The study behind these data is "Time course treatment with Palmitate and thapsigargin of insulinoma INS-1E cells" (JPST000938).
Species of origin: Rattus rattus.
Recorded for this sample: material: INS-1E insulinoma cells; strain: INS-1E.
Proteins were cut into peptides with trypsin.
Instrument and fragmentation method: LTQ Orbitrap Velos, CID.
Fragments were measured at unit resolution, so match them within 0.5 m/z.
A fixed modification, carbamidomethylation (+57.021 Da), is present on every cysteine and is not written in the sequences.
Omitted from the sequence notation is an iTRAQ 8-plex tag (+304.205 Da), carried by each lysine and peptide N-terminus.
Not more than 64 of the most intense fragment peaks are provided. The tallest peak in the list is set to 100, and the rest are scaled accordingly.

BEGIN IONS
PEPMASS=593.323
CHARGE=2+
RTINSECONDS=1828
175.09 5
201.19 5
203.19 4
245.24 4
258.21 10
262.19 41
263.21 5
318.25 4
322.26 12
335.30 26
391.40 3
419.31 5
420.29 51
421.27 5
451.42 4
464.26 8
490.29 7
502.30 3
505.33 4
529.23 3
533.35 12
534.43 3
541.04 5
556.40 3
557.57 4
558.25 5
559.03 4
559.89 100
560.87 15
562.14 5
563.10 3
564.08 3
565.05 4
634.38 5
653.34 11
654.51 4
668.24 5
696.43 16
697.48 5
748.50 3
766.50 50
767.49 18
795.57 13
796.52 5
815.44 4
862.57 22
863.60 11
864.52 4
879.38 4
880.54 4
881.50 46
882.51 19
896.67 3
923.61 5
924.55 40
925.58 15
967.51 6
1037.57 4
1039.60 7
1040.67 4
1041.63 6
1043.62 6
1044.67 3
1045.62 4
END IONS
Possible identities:
- DLYVESR, probability 99%
Mods: only the fixed ones
Formula: C45[13C]7H84N13[15N]O17
Calculated mass: 1184.6344 Da
Share of listed intensity explained: 43%
Bonds covered: 6 of 6
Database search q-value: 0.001
Measured neutral mass: 1184.631 Da
Order not shown by the fragments: none
What each peak is: b1+ 420.29, y6+ 766.50, y2+ 262.19, b5+ 924.55, y6+ isotope 767.49, b3+ 696.43, b5+ isotope 925.58, b4+ 795.57, b2+ 533.35, y5+ 653.34, y4+ 490.29, y1+ 175.09, b3+ isotope 697.48, b4+ isotope 796.52, b1+ isotope 421.27, a2+ 505.33, y2-NH3+ 245.24, y5+ isotope 654.51, b2+ isotope 534.43, y6-H2O+ 748.50